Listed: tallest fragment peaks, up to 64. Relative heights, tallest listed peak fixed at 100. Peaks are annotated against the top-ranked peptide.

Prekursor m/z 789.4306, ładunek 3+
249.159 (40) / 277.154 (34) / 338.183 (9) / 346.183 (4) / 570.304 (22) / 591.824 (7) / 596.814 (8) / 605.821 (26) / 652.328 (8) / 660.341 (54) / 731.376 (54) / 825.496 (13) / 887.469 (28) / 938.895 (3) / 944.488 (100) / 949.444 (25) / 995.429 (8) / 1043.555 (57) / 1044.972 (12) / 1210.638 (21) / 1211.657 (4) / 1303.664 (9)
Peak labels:
346.183: y4
570.304: b13(2+)
596.814: b14-H2O(2+)
605.821: b14(2+)
660.341: y8
731.376: y9
887.469: y11
944.488: y12
1043.555: y13
1210.638: b14
Peptide matches: {"IEGTKTPIGGGAGAIVGGVAGSAVGGGR": "90%"}
Modifications: none
Molecular formula: C100H172N32O34
Calculated mass: 2365.2714 Da
Error: -0.6 ppm
Matched intensity: 68%
Bonds covered: 8 of 27
Species: Pseudomonas putida
Neutral mass: 2365.270 Da
Order taken from the database: I1-G13, G18-V19, G21-V24, G25-R28

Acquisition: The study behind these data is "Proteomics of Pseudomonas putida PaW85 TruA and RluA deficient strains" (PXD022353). The sample was obtained from Pseudomonas putida KT2440. The sample: strain: PaW85 (KT2440 isogenic); material: whole cells; genotype: truA deletion; medium: M9 glucose + casamino acids; time: mid-log phase. Protease: trypsin. The peptides were measured on LTQ Orbitrap XL.